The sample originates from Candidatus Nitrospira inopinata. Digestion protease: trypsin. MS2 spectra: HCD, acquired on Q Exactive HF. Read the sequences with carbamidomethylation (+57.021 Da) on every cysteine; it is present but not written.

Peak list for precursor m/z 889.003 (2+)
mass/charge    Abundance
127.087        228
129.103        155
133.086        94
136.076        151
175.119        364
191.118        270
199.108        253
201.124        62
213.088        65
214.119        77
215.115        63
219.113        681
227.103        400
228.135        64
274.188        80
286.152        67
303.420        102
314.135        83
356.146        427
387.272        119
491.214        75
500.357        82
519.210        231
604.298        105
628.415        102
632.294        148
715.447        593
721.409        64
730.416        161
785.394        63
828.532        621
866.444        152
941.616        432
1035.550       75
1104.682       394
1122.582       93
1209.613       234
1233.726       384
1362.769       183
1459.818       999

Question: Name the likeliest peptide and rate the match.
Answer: FAVPEEYLLSQILVR
Certainty: 0.99

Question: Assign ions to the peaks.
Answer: 136.076: Imm-Y, 175.119: y1, 191.118: a2, 199.108: int. PE-CO, 201.124: int. LS, 219.113: b2, 227.103: int. PE, 274.188: y2, 356.146: int. PEE, 387.272: y3, 500.357: y4, 519.210: int. PEEY, 628.415: y5, 632.294: int. PEEYL, 715.447: y6, 721.409: y12-H2O^2, 730.416: y12^2, 828.532: y7, 941.616: y8, 1104.682: y9, 1233.726: y10, 1362.769: y11, 1459.818: y12

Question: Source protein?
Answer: Putative Peptidylprolyl isomerase (NITINOP_1467, A0A0S4KTD7), residues 187 to 201.